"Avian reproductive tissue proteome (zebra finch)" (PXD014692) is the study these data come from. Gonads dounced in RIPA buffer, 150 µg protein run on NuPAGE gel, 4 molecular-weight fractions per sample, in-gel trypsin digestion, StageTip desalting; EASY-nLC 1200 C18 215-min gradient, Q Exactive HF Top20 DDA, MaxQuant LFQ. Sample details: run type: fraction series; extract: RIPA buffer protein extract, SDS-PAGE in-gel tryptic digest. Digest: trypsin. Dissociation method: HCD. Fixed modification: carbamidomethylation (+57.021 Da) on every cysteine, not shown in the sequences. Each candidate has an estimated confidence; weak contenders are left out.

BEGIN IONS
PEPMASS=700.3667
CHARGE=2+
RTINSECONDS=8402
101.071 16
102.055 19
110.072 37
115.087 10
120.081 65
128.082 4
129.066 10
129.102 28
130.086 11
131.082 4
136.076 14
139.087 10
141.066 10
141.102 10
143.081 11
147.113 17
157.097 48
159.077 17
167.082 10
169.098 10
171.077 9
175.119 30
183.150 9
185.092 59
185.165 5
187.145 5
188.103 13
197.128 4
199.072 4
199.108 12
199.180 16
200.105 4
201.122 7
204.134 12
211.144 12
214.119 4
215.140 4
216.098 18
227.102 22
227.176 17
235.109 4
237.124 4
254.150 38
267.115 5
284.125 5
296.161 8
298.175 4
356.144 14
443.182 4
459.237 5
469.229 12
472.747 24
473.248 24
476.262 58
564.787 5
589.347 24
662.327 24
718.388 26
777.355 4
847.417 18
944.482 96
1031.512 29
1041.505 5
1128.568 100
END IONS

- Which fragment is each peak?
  [(175.119, "y1 +R"), (476.262, "y4 +PGF"), (589.347, "y5 +L"), (718.388, "y6 +E"), (944.482, "y8 +PE"), (472.747, "y8 2+"), (1031.512, "y9 +S"), (1128.568, "y10 +P"), (564.787, "y10 2+"), (159.077, "b2 +AS"), (459.237, "y4-NH3"), (141.066, "b2-H2O"), (254.150, "b3-H2O"), (131.082, "a2"), (157.097, "PS-CO internal"), (167.082, "PS-H2O internal"), (183.150, "LP-CO internal"), (185.092, "PS internal"), (199.108, "PE-CO internal"), (201.122, "SL internal"), (211.144, "LP internal"), (227.102, "PE internal"), (298.175, "SLP internal"), (356.144, "PEE internal"), (469.229, "PEEL internal"), (102.055, "imm. E"), (120.081, "imm. F"), (473.248, "y8 2+ isotope")]

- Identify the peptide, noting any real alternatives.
  ASLPSPEELPGFR (high, 99%)

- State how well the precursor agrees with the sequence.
  From the calculated m/z, 700.3644, an error of +3.2 ppm follows.

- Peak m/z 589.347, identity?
  The ion y5 gives the peak at m/z 589.347; it corresponds to the last 5 residues (LPGFR), charge 1+.

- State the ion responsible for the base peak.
  That's y10 at m/z 1128.568, in other words the last 10 residues (PSPEELPGFR), charge 1+.

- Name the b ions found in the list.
  b2.